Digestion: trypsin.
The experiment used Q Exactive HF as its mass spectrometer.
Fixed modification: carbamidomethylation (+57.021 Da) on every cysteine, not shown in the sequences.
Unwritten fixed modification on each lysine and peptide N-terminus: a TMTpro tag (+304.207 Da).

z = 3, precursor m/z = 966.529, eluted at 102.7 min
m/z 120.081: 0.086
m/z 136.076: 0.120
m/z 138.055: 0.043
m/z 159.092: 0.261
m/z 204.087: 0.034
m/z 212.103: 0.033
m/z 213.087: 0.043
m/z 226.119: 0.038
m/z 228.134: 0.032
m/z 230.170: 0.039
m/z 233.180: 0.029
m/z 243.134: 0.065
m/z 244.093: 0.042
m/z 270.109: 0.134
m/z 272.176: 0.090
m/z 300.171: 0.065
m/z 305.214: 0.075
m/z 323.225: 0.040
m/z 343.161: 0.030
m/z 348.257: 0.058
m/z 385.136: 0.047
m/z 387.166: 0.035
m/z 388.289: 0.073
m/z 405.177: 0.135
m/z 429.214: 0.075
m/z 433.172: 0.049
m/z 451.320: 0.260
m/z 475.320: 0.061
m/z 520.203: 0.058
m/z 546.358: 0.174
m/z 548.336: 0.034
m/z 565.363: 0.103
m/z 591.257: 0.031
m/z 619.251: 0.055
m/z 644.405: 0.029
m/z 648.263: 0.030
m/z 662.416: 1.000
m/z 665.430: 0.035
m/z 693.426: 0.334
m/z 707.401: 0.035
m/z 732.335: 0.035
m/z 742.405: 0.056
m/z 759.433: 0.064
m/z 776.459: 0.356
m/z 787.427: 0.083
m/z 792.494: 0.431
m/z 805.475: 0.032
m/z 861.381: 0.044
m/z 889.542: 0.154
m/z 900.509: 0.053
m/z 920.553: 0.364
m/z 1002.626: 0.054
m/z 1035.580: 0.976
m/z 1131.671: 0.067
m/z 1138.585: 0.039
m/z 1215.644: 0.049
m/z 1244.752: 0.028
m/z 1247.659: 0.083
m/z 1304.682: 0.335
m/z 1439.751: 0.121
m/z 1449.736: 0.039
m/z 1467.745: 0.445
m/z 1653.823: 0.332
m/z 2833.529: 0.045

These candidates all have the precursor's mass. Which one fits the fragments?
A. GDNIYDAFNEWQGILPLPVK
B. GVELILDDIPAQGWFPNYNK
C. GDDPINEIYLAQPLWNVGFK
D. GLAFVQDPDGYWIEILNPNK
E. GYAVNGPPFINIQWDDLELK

Chosen: D (GLAFVQDPDGYWIEILNPNK). The counts of b and y ions that match are 1 for A, 2 for B, 1 for C, 18 for D and 1 for E.

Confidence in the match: 0.99
Fragment matches: 662.416 is y3, 1035.580 is b7, 1467.745 is b11, 792.494 is b5, 920.553 is b6, 776.459 is y4, 1304.682 is b10, 693.426 is b4, 1653.823 is b12, 159.092 is W immonium, 451.320 is y1, 546.358 is b3, 889.542 is y5, 270.109 is PDG internal, 1439.751 is a11, 136.076 is Y immonium, 565.363 is y2, 272.176 is WI-CO internal, 120.081 is F immonium, 1247.659 is b9, 305.214 is cleaved tag, 429.214 is WIE internal, 1131.671 is y7, 300.171 is WI internal, 243.134 is IE internal, 759.433 is y4-NH3, 475.320 is b2, 619.251 is PDGYW internal, 1002.626 is y6, 433.172 is PDGY internal, 385.136 is DPDG internal, 213.087 is DP internal, 244.093 is QD internal, 1449.736 is b11-H2O, 732.335 is PDGYWI internal, 707.401 is y9-NH3²⁺, 665.430 is a4, 548.336 is y2-NH3, 212.103 is NP internal, 228.134 is VQ internal, 343.161 is VQD internal, 644.405 is y3-H2O, 1244.752 is y8